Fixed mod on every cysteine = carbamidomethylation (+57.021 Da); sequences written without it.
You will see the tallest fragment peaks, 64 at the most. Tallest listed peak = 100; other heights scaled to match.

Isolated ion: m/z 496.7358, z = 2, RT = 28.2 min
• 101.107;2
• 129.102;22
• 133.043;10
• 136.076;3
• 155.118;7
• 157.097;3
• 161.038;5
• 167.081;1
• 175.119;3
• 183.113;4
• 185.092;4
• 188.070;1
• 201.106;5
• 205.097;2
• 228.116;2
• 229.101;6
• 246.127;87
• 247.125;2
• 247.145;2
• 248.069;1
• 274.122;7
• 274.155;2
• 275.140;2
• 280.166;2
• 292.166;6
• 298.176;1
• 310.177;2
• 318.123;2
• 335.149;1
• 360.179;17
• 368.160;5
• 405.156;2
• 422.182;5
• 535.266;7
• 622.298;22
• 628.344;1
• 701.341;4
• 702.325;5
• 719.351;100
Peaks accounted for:
175.119 → y1 +R
335.149 → y2 +C
422.182 → y3 +S
535.266 → y4 +L
622.298 → y5 +S
719.351 → y6 +P
360.179 → y6++
274.122 → b2 +CL
318.123 → y2-NH3
405.156 → y3-NH3
701.341 → y6-H2O
702.325 → y6-NH3
133.043 → a1
246.127 → a2
157.097 → int PS-CO
167.081 → int PS-H2O
185.092 → int PS
248.069 → int SC
280.166 → int LPS-H2O
298.176 → int LPS
Potential peptides: {"CLPSLSCR": "99%"}
PTMs: only the fixed ones
Chemical formula: C39H69N13O13S2
Bond coverage: 6 of 7
Specificity: one end was not made by the enzyme
Order not shown by the fragments: C1-L2

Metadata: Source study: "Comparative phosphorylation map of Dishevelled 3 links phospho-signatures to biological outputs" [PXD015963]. Organism of origin: Homo sapiens. Recorded for this sample: strain: HEK293T; material: cells, anti-FLAG immunoprecipitate (DVL3 gel band); genotype: FLAG-DVL3 overexpression; treatment: Aurora A co-expression; extract: unenriched digest. The proteins had been digested by trypsin. MS/MS on LTQ Orbitrap Elite, fragmentation by HCD.